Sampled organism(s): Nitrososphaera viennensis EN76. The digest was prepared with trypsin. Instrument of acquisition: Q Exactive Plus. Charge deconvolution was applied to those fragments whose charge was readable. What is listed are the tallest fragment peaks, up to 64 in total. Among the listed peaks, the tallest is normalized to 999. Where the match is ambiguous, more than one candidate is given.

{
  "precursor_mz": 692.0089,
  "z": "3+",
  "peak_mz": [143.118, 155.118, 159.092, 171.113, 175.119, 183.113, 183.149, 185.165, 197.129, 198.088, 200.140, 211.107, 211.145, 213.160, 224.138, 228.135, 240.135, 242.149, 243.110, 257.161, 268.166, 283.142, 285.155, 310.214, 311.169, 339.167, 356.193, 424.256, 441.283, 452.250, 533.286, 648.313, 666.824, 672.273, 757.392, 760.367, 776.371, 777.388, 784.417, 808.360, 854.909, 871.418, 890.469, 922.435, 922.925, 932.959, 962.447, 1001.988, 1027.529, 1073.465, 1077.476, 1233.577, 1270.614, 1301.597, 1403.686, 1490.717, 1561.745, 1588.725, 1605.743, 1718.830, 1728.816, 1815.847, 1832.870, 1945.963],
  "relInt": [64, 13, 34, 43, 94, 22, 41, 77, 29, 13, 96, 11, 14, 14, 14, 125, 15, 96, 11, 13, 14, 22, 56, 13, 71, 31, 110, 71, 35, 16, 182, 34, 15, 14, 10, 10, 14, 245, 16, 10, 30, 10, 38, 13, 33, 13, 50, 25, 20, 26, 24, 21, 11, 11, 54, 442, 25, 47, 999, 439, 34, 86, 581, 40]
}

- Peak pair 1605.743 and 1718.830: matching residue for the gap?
  Observed difference: 113.087. Matching residue: leucine or isoleucine (L/I). Residue mass: 113.084.

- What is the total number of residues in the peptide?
  Residues: 18.

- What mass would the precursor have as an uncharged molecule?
  2073.005 Da, which is the difference m/z − 1.00728 multiplied by 3.

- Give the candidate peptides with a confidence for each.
  AGLNIDSAVRDWQDC[Carbamidomethyl]VVR
Probability correct: 99%

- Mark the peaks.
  {"GL-CO internal": 143.118, "imm. W": 159.092, "GL internal": 171.113, "y1": 175.119, "LN-CO internal": 200.140, "b3-H2O": 224.138, "LN internal": 228.135, "b3": 242.149, "y2-NH3": 257.161, "GLN internal": 285.155, "b4-NH3": 339.167, "b4": 356.193, "b5-NH3": 452.250, "y4": 533.286, "y5": 648.313, "y10 2+": 666.824, "y6": 776.371, "y7": 962.447, "y17 2+": 1001.988, "y8": 1077.476, "y9": 1233.577, "y11": 1403.686, "y12": 1490.717, "y13-NH3": 1588.725, "y13": 1605.743, "y14": 1718.830, "y15-NH3": 1815.847, "y15": 1832.870, "y16": 1945.963}

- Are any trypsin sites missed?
  Missed sites: 1, after R10.

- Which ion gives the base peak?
  The ion y13 gives the peak at m/z 1605.743; it corresponds to the last 13 residues (DSAVRDWQDCVVR), charge 1+.

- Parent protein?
  Protein SirB1 N-terminal domain-containing protein (NVIE_002410, A0A060HMN0), residues 31 to 48.

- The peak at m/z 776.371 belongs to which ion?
  The peak at m/z 776.371 belongs to y6, i.e. the last 6 residues (QDCVVR), charge 1+.